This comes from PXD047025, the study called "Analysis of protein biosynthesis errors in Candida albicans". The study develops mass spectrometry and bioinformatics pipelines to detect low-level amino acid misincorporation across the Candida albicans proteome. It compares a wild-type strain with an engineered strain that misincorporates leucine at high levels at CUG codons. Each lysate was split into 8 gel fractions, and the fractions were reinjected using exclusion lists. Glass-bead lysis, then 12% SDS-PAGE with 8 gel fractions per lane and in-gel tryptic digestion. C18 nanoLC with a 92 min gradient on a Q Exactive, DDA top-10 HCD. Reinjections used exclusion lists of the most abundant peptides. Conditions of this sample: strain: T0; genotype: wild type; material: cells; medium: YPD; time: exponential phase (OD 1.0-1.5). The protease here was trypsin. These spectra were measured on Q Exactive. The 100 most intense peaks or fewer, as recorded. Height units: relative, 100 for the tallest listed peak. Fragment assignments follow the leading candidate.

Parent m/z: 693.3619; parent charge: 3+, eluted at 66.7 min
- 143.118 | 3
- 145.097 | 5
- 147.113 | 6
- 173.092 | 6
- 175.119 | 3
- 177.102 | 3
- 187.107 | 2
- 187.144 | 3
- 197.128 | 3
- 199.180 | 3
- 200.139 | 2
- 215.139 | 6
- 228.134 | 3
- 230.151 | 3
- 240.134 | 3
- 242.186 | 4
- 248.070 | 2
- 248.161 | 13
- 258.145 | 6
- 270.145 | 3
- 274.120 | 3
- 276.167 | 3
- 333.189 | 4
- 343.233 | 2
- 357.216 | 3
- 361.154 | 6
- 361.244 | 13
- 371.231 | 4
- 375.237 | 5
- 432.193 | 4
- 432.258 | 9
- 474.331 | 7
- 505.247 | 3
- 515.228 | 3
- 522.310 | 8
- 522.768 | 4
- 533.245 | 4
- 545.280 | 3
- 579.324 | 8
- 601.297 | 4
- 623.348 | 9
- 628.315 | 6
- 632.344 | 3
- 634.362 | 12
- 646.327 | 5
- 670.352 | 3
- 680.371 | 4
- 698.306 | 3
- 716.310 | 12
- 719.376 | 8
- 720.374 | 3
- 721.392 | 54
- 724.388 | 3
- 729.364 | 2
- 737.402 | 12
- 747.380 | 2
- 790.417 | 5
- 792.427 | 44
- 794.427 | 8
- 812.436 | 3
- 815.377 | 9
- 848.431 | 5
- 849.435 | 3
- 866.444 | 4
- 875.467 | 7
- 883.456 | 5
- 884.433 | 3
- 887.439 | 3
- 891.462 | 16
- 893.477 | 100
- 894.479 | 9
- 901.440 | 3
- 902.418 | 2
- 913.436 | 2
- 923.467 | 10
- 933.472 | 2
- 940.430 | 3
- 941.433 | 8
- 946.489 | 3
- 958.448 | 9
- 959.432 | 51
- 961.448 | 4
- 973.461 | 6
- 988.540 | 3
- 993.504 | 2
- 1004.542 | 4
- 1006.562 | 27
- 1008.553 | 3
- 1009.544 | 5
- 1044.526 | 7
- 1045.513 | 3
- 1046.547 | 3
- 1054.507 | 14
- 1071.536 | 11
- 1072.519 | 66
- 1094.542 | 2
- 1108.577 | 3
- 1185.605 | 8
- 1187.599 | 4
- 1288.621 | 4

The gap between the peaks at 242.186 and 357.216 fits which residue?
The two peaks differ by 115.030; this matches aspartate (D), residue mass 115.027.

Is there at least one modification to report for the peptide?
Yes, report deamidation on N5 and carbamidomethylation on C15.

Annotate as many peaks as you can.
145.097 is TA-CO internal | 147.113 is y1 | 173.092 is TA internal | 187.107 is VS internal | 187.144 is IT-CO internal | 197.128 is IT-H2O internal | 215.139 is IT internal | 230.151 is y2-H2O | 240.134 is SGL-H2O internal | 242.186 is b2 | 248.070 is SC(cam) internal | 248.161 is y2 | 258.145 is SGL internal | 274.120 is C(cam)L internal | 343.233 is y3-H2O | 357.216 is b3 | 361.154 is SC(cam)L internal | 361.244 is y3 | 371.231 is SGLI internal | 432.193 is ASC(cam)L internal | 474.331 is y4 | 623.348 is y12-H2O++ | 634.362 is y5 | 698.306 is b6-H2O | 716.310 is b6 | 721.392 is y6 | 792.427 is y7 | 815.377 is b7 | 875.467 is y8-H2O | 893.477 is y8 | 894.479 is y8 isotope | 902.418 is b8 | 941.433 is b9-H2O | 959.432 is b9 | 988.540 is y9-H2O | 1006.562 is y9 | 1044.526 is a10 | 1054.507 is b10-H2O | 1072.519 is b10 | 1185.605 is b11

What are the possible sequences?
LKDEN(deam)DVSGLITASC(cam)LLTK
Reliability: 95%

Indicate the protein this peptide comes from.
NADH-cytochrome b5 reductase 2 (MCR1, Q59M70), residues 75 to 93.